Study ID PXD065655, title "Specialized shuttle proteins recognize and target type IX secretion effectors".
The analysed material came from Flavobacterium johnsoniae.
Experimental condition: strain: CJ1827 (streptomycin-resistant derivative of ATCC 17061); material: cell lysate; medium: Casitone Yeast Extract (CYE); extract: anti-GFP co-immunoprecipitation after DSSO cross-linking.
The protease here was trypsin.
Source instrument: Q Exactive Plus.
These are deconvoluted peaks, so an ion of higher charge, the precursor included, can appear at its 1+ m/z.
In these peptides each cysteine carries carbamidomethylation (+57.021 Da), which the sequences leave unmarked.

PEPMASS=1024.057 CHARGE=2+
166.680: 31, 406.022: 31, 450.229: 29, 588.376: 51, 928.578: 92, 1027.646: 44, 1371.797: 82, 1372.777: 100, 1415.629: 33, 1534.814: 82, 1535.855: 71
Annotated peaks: 588.376 is y5, 928.578 is y9, 1027.646 is y10 +V, 1371.797 is y14
Proposed peptide: GPASSLYGSEAVGGLINIITK [toss-up]